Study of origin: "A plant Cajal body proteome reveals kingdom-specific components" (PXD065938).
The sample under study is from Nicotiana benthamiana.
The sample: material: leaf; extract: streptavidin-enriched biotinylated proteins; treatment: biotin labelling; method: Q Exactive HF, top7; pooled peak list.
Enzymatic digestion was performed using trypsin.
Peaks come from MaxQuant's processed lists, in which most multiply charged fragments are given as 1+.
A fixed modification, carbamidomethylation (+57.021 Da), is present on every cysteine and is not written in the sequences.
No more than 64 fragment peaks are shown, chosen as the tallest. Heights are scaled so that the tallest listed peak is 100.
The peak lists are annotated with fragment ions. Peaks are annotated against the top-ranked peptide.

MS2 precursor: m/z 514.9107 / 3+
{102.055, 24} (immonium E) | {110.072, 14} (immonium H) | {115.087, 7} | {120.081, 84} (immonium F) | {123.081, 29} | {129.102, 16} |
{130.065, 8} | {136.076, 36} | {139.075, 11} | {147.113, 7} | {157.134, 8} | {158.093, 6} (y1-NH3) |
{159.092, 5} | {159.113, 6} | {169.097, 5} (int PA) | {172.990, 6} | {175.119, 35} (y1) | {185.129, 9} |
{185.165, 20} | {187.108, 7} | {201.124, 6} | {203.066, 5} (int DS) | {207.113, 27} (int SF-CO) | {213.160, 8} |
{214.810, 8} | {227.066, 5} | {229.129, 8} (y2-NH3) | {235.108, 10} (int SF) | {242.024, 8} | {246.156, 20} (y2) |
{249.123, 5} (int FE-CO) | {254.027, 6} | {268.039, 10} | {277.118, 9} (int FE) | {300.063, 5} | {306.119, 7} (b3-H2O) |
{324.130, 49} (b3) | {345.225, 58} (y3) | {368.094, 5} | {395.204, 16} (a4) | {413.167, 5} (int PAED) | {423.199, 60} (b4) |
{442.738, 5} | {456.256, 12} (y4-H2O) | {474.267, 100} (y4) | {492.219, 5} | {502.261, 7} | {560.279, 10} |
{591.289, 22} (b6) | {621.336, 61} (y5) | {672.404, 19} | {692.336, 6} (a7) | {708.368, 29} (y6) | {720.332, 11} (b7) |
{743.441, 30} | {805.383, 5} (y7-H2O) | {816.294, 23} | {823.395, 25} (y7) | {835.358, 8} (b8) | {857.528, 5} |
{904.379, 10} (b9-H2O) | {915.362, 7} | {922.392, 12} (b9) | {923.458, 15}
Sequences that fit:
- GEHVPAEDSFEVAR [99%]
PTMs: none
Chemical formula: C66H99N19O24
Monoisotopic mass: 1541.7110 Da
Precursor error: -0.5 ppm
Share of listed intensity explained: 67%
Bonds covered: 10 of 13
Protein match: Actin-related protein 3 (LOC107830075, A0A1S4DI60)
Neutral mass: 1541.710 Da
Order not shown by the fragments: G1-H3, P5-A6